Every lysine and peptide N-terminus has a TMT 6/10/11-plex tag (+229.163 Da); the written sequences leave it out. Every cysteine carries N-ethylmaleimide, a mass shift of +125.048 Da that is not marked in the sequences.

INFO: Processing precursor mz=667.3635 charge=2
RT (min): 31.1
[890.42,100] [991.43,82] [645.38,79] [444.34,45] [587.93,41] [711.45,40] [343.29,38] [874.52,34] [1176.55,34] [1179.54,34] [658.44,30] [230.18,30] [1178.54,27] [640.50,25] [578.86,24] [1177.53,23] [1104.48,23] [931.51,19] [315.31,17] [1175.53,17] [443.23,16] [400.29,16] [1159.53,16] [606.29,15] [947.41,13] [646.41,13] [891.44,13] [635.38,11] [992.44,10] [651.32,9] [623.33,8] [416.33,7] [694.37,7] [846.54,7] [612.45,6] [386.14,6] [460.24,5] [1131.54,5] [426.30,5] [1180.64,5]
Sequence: LTPVAYGCR
Est. probability: 0.99
Mods: only the fixed ones; Formula: C57[13C]4H97N14[15N]O16S; Monoisotopic mass: 1332.7063 Da; Mass error: +4.6 ppm; Intensity explained: 58%; Bonds covered: 7 of 8; Observed mass: 1332.712 Da; Order not fixed by the main ion series: P3-V4
Peak labels:
y3 460.24
y4 623.33
y5 694.37
y7 890.42
y8 991.43
b1 343.29
b2 444.34
b4 640.50
b5 711.45
b6 874.52
b7 931.51
b8 1159.53
y2-NH3 386.14
y3-NH3 443.23
y4-NH3 606.29
b2-H2O 426.30
a1 315.31
a2 416.33
a4 612.45
a6 846.54
a8 1131.54
precursor-H2O^2 658.44
y7 isotope 891.44
y8 isotope 992.44

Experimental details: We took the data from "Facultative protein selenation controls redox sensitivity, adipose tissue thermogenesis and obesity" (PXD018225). Sample from Mus musculus. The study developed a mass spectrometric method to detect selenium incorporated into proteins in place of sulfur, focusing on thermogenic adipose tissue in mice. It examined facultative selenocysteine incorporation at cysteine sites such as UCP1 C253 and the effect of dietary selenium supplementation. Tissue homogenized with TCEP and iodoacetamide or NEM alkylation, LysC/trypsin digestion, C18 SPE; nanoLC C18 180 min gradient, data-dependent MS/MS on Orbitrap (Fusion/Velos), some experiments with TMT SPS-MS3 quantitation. The proteins were cleaved with trypsin. Instrument: LTQ Orbitrap Velos (fragmentation by CID). Expect fragment mass errors of up to 0.5 m/z.